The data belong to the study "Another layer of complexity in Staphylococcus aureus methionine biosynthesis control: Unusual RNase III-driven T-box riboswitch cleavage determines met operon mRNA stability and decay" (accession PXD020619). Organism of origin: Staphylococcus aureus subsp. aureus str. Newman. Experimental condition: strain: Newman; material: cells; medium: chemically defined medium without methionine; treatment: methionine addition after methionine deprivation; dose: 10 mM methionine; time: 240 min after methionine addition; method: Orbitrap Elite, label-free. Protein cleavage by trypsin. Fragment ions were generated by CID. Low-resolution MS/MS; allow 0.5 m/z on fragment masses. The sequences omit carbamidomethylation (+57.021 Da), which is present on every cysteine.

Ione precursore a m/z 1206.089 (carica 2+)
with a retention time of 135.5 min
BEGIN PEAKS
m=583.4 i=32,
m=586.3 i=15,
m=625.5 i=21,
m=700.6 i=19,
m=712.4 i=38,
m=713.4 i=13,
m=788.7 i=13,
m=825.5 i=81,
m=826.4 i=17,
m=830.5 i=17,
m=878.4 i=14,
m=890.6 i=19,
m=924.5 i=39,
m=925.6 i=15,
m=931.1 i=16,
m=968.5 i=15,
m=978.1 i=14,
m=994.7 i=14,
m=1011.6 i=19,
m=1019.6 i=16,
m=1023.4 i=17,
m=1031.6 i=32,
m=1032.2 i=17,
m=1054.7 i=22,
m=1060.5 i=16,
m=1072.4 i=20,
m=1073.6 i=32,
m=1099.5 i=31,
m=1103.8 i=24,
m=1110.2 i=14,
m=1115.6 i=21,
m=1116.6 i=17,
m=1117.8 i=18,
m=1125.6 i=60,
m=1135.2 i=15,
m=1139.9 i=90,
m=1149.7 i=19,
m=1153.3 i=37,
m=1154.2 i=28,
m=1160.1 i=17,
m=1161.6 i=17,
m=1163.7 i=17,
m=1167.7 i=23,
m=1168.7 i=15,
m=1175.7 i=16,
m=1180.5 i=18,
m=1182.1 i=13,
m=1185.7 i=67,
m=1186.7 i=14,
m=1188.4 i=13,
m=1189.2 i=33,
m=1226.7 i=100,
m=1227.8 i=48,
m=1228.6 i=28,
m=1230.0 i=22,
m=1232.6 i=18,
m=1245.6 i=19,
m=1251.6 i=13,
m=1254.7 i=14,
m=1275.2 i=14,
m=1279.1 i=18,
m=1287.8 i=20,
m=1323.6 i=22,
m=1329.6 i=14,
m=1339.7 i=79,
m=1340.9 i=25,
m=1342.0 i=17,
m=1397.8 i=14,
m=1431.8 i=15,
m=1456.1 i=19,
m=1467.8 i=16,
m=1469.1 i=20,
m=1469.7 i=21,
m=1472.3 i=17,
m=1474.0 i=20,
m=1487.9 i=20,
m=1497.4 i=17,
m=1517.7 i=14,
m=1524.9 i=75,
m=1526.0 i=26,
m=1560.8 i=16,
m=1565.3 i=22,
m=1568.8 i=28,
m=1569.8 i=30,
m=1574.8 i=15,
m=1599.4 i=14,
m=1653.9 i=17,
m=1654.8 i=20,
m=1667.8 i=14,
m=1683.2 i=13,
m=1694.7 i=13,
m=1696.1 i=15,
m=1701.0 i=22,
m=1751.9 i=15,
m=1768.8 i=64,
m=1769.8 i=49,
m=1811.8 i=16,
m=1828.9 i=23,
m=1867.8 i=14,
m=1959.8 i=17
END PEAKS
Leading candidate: TLESLVDEGQITNSVLENYMR (high)
Modified residues: none
Bonds covered: 13 of 20
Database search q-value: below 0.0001
Source protein: Cation/H+ exchanger transmembrane domain-containing protein (NWMN_0600, A0A0H3K7B2)
Neutral mass: 2410.163 Da
Peaks accounted for: 1226.7: y10; 825.5: y6; 1339.7: y11; 1524.9: y13; 1185.7: b11; 1768.8: y15; 1125.6: y9; 1769.8: y15 isotope; 1227.8: y10 isotope; 924.5: y7; 712.4: y5; 583.4: y4; 1568.8: b15-H2O; 1526.0: y13 isotope; 1340.9: y11 isotope; 1167.7: b11-H2O; 625.5: b6-H2O; 1469.7: b14-H2O; 1487.9: b14; 1654.8: y14 isotope; 1011.6: y8; 1653.9: y14; 826.4: y6 isotope; 1467.8: y12; 1751.9: y15-NH3; 1168.7: b11-H2O isotope; 925.6: y7 isotope; 1867.8: y16; 1186.7: b11 isotope; 713.4: y5 isotope